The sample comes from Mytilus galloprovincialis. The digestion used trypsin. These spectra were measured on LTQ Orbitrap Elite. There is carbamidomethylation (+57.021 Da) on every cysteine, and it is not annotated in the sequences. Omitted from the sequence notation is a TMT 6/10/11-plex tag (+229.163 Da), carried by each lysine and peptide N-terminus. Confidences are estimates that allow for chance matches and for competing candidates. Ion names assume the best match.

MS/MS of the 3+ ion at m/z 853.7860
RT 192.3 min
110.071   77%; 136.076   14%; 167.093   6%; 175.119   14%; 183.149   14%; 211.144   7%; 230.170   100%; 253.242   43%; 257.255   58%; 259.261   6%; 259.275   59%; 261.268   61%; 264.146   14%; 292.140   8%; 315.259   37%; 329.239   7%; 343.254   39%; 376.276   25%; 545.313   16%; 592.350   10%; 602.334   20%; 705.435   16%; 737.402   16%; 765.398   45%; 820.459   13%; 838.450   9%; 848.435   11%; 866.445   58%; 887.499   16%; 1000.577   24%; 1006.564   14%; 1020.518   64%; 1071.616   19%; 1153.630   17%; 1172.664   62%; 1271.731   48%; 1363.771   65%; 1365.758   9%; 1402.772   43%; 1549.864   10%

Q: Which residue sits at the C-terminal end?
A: Arginine, symbol R.

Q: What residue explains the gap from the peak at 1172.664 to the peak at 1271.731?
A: The residue matching the gap of 99.067 is valine (V), residue mass 99.068.

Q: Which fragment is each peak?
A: {"230.170": "intact tag", "110.071": "H immonium", "1020.518": "b8", "1172.664": "y10", "866.445": "b6", "1271.731": "y11", "765.398": "b5", "1402.772": "y12", "1000.577": "y8", "602.334": "b4", "1071.616": "y9", "545.313": "b3", "737.402": "a5", "887.499": "y7", "136.076": "Y immonium", "175.119": "y1", "848.435": "b6-18", "838.450": "y15-18^2+", "292.140": "int. PGH", "329.239": "b1"}

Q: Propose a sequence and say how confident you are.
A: VTDGYTPGHMVTAIQQILTER
Probability correct: 0.99
Further peaks fit a co-eluting peptide: IPIFSVDLTDK, 2+, precursor 853.51. Ions: y1 376.276, y3 592.350, y4 705.435, y5 820.459, y7 1006.564, y8 1153.630, y10 1363.771